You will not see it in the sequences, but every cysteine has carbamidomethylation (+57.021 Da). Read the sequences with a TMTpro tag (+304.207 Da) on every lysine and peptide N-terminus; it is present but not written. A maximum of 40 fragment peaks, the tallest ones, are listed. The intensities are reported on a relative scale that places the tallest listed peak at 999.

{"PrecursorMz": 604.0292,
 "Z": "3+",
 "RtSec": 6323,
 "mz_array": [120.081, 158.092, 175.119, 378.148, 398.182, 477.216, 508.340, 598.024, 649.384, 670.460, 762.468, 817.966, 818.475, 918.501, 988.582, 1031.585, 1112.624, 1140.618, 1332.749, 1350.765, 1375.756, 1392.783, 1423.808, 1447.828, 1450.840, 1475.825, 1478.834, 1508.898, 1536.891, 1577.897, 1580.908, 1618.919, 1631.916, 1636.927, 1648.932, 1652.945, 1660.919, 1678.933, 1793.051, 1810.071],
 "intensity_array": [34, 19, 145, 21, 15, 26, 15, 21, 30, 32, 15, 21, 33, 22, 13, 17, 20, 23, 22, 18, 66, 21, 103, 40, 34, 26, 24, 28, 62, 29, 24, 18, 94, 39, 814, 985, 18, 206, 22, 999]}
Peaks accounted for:
- y1-NH3, 158.09
- y1, 175.12
- prec-H2O^3, 598.02
- b4, 649.38
- y6, 670.46
- b5, 762.47
- y8-NH3, 918.50
- y9-NH3, 1031.59
- a8, 1112.62
- b8, 1140.62
- y13-NH3, 1375.76
- y13, 1392.78
- b11, 1423.81
- a12, 1508.90
- b12, 1536.89
- prec, 1810.07
Interpretation: ISGSILNELIGLVR with a sodium ion in place of a proton (+21.982 Da); the site is not settled
Estimated probability: 0.40
Precursor neutral mass: 1809.066 Da

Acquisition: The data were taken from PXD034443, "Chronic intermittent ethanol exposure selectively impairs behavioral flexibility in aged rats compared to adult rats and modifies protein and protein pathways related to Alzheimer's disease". Sample source (organism): Rattus norvegicus. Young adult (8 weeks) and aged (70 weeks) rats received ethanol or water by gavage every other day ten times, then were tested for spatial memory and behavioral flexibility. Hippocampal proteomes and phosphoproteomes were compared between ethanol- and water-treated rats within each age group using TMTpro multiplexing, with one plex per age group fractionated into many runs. The sample: material: hippocampus; time: aged (70 weeks old at start); tmt mix: ethanol gavage and water gavage rats; fraction: 24. Protein digestion was performed with trypsin. Mass spectrometer: Q Exactive HF.